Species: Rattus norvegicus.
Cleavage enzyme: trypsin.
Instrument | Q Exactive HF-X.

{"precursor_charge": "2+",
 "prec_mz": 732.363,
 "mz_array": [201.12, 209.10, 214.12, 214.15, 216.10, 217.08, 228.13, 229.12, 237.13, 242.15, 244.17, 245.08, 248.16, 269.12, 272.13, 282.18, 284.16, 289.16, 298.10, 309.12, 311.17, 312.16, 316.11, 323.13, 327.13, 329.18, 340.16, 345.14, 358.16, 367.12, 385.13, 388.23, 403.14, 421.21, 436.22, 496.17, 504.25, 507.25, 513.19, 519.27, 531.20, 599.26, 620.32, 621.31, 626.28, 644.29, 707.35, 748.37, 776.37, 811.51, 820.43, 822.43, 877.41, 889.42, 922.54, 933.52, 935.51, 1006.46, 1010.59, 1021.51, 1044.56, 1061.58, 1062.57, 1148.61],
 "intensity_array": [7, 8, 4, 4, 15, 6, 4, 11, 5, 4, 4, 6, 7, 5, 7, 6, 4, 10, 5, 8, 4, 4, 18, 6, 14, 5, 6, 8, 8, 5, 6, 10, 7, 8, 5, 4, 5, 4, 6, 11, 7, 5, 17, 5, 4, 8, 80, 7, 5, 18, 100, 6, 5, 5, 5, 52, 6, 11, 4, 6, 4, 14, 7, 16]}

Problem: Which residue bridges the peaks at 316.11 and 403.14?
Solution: Gap of 87.03 observed, consistent with residue mass 87.03 for serine (S).

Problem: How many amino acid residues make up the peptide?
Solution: 13 amino acid residues.

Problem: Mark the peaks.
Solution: internal-VN at 214.12 | internal-SQ at 216.10 | internal-ES at 217.08 | internal-QI at 242.15 | y2-NH3 at 272.13 | y2 at 289.16 | b3-H2O at 298.10 | internal-SQI-H2O at 311.17 | b3 at 316.11 | internal-ESQ-H2O at 327.13 | internal-SQI at 329.18 | internal-ESQ at 345.14 | b4-H2O at 385.13 | y3 at 388.23 | b4 at 403.14 | b5-H2O at 513.19 | y4 at 519.27 | b5 at 531.20 | y5 at 620.32 | b6-H2O at 626.28 | b6 at 644.29 | y6 at 707.35 | y7 at 820.43 | y8 at 933.52 | y9-NH3 at 1044.56 | y9 at 1061.58 | y10 at 1148.61

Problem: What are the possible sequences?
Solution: GEESQIISTMVNR [very strong]

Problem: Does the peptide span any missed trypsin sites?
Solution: No missed cleavages.

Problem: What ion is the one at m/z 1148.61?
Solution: The ion y10 gives the peak at m/z 1148.61; it corresponds to the last 10 residues (SQIISTMVNR), charge 1+.